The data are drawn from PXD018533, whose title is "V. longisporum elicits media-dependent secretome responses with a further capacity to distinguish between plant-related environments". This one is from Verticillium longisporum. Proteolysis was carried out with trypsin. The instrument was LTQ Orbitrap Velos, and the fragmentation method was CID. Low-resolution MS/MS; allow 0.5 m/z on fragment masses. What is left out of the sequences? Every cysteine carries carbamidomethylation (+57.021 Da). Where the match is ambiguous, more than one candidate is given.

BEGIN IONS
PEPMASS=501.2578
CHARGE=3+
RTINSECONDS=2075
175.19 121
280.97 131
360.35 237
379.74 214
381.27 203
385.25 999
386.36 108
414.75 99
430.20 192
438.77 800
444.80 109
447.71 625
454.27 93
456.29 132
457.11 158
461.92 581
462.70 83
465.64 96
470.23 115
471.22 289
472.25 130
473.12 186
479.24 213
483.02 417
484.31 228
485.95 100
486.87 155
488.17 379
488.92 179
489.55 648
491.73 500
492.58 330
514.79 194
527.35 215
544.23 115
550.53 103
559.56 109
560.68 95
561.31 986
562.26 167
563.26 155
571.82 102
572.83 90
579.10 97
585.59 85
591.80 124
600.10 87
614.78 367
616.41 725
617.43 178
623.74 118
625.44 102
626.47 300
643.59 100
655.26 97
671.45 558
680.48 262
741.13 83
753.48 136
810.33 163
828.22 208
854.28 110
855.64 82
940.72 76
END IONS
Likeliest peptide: AAIQ(deam)AAVDSINSGQR (0.98)
PTMs: deamidation on Q4; Formula: C61H104N20O24; Calculated mass: 1500.7532 Da; Mass error: -1.1 ppm; Share of listed intensity explained: 37%; Backbone bonds with an ion: 11 of 14; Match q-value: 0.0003
Fragment assignments: 175.19 (y1), 360.35 (y3), 561.31 (y5), 381.27 (y7 2+), 438.77 (y8 2+), 488.17 (y9 2+), 559.56 (y11 2+), 623.74 (y12 2+), 680.48 (y13 2+), 385.25 (b4), 456.29 (b5), 527.35 (b6), 626.47 (b7), 414.75 (b9 2+), 471.22 (b10 2+), 571.82 (b12 2+), 386.36 (b4 M+1), 562.26 (y5 M+1)